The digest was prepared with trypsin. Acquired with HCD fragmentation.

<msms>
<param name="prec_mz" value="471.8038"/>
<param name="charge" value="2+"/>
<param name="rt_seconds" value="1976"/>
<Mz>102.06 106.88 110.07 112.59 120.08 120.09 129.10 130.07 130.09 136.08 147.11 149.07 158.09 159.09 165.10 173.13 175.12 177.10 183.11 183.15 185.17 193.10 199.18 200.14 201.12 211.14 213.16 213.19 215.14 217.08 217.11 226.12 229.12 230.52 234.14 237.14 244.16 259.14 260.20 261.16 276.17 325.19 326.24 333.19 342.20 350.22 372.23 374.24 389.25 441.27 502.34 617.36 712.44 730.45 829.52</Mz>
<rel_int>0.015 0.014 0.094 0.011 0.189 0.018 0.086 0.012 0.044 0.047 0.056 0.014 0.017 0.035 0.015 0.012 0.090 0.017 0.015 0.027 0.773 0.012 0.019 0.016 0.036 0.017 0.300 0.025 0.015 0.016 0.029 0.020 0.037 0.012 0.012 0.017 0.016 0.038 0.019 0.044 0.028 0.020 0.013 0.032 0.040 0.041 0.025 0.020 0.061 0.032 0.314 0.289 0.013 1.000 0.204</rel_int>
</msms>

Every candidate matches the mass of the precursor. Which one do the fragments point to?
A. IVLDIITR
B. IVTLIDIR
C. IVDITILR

A, namely IVLDIITR. Matched b and y ions per candidate: 10 for A, 4 for B and 6 for C.

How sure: 0.99
Fragment annotation: y(1)-NH3 158.09 | y(1) 175.12 | a(2) 185.17 | int(LD-CO) 201.12 | b(2) 213.16 | int(IT) 215.14 | int(LD) 229.12 | y(2)-NH3 259.14 | y(2) 276.17 | b(3) 326.24 | int(LDI) 342.20 | y(3)-NH3 372.23 | y(3) 389.25 | b(4) 441.27 | y(4) 502.34 | y(5) 617.36 | y(6)-H2O 712.44 | y(6) 730.45 | y(7) 829.52